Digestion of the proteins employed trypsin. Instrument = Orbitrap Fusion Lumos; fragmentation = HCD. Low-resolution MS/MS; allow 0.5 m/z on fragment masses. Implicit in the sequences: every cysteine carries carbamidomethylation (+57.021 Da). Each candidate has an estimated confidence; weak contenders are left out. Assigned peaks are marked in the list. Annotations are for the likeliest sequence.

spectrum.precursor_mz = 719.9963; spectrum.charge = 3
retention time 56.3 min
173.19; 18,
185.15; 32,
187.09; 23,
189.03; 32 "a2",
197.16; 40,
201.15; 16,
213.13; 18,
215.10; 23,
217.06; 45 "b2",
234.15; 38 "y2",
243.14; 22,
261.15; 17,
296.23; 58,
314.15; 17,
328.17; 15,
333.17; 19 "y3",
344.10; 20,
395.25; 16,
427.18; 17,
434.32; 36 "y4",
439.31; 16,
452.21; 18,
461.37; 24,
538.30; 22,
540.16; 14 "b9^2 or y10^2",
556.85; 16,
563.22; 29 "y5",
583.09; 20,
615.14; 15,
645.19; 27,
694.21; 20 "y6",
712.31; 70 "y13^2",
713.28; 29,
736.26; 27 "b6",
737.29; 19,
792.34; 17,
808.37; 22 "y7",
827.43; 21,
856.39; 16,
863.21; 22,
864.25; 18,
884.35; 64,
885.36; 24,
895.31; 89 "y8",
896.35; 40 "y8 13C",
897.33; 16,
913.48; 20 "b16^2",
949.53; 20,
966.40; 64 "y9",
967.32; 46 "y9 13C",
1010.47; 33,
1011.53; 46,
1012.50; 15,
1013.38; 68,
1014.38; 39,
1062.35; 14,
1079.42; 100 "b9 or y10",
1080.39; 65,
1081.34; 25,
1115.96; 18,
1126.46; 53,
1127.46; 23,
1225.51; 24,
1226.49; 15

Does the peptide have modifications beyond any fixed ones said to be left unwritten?
No modifications to list.

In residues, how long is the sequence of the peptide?
19 residues long.

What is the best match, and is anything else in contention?
SEMKMEIDDLASNMETVSK - 99%

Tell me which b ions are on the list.
b2, b6 and b16.

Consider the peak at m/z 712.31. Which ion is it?
m/z 712.31 is due to y13^2, that is, the last 13 residues (IDDLASNMETVSK), charge 2+.

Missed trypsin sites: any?
The sequence shows 1: after K4.